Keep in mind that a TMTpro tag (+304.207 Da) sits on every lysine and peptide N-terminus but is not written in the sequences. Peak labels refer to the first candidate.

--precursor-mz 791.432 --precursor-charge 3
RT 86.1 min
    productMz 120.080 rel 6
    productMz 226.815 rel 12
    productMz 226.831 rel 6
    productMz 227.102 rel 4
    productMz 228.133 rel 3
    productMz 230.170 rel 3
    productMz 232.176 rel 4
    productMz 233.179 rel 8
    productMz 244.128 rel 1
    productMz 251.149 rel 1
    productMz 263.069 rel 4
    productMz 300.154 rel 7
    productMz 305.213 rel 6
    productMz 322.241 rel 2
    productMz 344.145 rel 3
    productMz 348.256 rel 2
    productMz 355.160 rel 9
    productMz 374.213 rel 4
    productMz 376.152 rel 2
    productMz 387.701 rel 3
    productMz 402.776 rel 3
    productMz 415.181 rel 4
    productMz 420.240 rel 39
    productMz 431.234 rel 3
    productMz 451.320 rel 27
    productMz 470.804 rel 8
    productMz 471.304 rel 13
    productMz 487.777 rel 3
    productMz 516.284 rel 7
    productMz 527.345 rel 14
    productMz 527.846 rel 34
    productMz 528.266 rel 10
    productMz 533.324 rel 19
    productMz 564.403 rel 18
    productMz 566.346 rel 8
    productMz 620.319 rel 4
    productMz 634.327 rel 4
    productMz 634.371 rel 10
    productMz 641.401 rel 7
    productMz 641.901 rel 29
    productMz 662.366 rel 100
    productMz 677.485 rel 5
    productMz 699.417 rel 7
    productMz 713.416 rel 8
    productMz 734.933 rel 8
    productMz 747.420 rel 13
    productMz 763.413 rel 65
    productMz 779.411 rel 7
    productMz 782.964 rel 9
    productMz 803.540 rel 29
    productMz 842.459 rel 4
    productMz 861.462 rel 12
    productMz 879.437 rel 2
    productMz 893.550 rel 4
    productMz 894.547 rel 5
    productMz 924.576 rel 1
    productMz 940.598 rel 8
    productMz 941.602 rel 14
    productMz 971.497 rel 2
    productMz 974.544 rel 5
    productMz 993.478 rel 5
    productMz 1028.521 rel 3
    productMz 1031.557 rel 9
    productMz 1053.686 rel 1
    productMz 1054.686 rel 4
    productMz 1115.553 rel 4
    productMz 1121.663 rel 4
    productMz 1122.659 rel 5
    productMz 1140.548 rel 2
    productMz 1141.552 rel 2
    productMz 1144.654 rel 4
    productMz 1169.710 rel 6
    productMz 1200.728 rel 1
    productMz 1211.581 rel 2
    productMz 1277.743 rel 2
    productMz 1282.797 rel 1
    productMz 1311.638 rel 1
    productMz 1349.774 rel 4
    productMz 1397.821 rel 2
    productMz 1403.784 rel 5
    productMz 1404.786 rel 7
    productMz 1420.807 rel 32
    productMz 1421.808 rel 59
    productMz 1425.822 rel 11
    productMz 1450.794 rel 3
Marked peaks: 451.320: y1, 747.420: b4, 861.462: b5, 566.346: y2, 713.416: y3, 120.080: imm. F, 305.213: whole tag, 974.544: b6, 842.459: y4, 1115.553: y7, 1144.654: b8, 1028.521: y6, 971.497: y5
Possible identities:
1. EEAINLGLLSGEEFDK, 99%
Calculated monoisotopic mass: 2371.2768 Da; Intensity explained: 12%; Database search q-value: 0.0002; Species: Bdellovibrio bacteriovorus; Measured neutral mass: 2371.274 Da
Likely interfering peptide: EADTASNFAVDM[Oxidation]IFEPAPEQIIK [z=4] - 564.403: y2, 620.319: b3, 677.485: y3, 879.437: b6, 993.478: b7, 1140.548: b8, 1211.581: b9

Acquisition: The material is from Bdellovibrio bacteriovorus HD100. Recorded for this sample: strain: HD100 and K-12 MG1655; material: cell pellet; genotype: wild type; medium: Ca/HEPES buffer. Cleaved with trypsin. Which instrument? Orbitrap Fusion Lumos.